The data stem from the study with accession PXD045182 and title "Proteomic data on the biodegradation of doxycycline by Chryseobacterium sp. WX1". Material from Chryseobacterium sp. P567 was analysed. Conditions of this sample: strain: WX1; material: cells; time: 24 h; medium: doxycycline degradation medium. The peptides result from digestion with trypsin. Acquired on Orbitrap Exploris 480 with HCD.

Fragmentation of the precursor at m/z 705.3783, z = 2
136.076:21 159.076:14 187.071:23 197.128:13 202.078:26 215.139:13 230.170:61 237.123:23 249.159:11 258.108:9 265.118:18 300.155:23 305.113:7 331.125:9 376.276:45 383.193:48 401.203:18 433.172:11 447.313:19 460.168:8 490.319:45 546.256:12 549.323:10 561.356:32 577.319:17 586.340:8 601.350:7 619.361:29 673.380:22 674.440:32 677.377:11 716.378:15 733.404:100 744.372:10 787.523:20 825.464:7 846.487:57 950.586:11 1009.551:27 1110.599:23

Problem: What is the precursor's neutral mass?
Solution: (m/z − 1.00728) × 2 = 1408.742 Da.

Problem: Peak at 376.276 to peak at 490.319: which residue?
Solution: Taking the difference yields 114.043, in agreement with asparagine (N), residue mass 114.043.

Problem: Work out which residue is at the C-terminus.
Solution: Lysine, K.

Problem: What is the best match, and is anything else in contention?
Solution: DAITYINENK(tmt) 99%

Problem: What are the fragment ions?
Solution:
  136.076 Imm-Y
  159.076 a2
  187.071 b2
  197.128 internal IT-18
  215.139 internal IT
  230.170 cleaved tag
  237.123 internal TY-28
  265.118 internal TY
  300.155 b3
  376.276 y1
  383.193 b4-18
  401.203 b4
  490.319 y2
  546.256 b5-18
  601.350 y3-18
  619.361 y3
  716.378 y4-17
  733.404 y4
  846.487 y5
  1009.551 y6
  1110.599 y7

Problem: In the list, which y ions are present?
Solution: y1, y2, y3, y4, y5, y6 and y7.

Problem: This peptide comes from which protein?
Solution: 3'-phosphate/5'-hydroxy nucleic acid ligase (EU348_16235, A0A411DQJ7, Chryseobacterium indologenes), residues 21 to 30.

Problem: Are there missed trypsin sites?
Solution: It has none.

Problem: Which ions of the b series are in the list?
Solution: b2, b3 and b4.